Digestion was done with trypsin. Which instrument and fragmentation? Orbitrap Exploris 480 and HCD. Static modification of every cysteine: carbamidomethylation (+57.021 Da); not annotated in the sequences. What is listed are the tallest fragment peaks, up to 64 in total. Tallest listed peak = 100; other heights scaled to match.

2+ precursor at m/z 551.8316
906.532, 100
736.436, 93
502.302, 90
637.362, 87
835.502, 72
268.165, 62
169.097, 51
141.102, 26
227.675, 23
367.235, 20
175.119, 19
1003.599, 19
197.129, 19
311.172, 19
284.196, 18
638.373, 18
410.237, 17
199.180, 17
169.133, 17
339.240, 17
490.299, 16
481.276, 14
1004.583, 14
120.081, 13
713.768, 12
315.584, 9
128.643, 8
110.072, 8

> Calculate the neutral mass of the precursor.
The value is 1101.649 Da, the product of (m/z − 1.00728) and 2.

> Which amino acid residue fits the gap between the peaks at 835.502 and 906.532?
The residue matching the gap of 71.030 is alanine (A), residue mass 71.037.

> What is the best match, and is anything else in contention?
VPAVVFTTLR (prob. 99%)

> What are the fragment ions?
175.119 is y1, 490.299 is y4, 637.362 is y5, 736.436 is y6, 835.502 is y7, 906.532 is y8, 1003.599 is y9, 502.302 is y9^2, 197.129 is b2, 268.165 is b3, 367.235 is b4, 169.133 is a2, 339.240 is a4, 141.102 is int(PA-CO), 169.097 is int(PA), 120.081 is imm. F

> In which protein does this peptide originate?
C-C motif chemokine 19 (CCL19, Q99731), residues 57 to 66.

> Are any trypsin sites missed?
No site was missed.